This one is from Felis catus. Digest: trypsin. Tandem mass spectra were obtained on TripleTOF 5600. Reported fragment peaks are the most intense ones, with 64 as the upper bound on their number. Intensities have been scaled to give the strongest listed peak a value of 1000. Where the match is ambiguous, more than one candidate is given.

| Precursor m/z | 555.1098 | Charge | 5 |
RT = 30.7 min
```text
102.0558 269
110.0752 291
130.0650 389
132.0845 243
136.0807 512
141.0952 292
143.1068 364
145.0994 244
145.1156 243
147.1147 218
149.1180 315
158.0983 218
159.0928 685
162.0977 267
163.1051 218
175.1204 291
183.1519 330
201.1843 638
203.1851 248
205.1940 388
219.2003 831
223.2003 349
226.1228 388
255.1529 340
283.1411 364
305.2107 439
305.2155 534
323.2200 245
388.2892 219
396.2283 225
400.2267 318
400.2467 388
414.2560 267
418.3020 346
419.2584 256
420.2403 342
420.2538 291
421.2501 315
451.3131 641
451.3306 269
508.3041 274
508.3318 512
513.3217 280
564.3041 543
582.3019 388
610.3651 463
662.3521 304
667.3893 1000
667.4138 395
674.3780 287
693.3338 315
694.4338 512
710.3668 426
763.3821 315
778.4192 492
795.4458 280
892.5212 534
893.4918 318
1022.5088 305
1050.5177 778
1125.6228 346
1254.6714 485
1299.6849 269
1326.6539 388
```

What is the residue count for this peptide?
Its length is 22 residues.

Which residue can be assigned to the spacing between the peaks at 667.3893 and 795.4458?
The distance between the peaks is 128.0565, which fits the residue mass of glutamine (Q), 128.0586.

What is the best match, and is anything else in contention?
#1 [+304.2054]-DSGEK[+304.2054]EPSSGLLAPQGPLGAPR [99%]

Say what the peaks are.
y7 667.39, b3 564.30, y8-NH3 778.42, b6 1254.67, y6 610.37, cleaved tag 305.21, int. PQG 283.14, b5 1125.62, b1 420.24, y4 400.23, b4 693.33, y1 175.12, y8 795.45, y5 513.32, imm. E 102.06

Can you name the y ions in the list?
y1, y4, y5, y6, y7 and y8.